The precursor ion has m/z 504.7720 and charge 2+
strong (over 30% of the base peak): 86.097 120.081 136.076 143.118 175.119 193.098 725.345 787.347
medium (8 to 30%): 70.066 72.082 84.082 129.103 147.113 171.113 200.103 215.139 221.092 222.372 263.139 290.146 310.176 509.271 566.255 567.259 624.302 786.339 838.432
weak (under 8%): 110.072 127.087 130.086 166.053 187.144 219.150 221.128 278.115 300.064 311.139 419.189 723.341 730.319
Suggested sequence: GLLTDAQYK
Reliability: 0.99
Molecular formula: C45H73N11O15 | Calculated mass: 1007.5288 Da | Mass error: +0.7 ppm | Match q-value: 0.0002 | Neutral mass: 1007.529 Da | Order taken from the database: G1-L2, A6-Q7
Explained peaks:
K-NH3 immonium	84.08
L/I immonium	86.10
y1-H2O+	129.10
y1-NH3+	130.09
Y immonium	136.08
a2+	143.12
y1+	147.11
b2+	171.11
int. LT-CO	187.14
int. AQ	200.10
int. LT	215.14
y2+	310.18
y4+	509.27
y5+	624.30
y6+	725.35
y7+	838.43

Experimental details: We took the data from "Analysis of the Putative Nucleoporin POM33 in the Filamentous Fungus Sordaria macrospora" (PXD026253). Material from Sordaria macrospora was analysed. Sample conditions: material: mycelium; medium: biomalt maize medium (BMM), liquid; time: 3 days growth; extract: anti-TagRFP-T pulldown, in-gel tryptic digest. The sample was digested using trypsin. For these measurements the instrument was Q Exactive HF. The peak lists were processed by MaxQuant, which moves fragments of known charge to their 1+ m/z.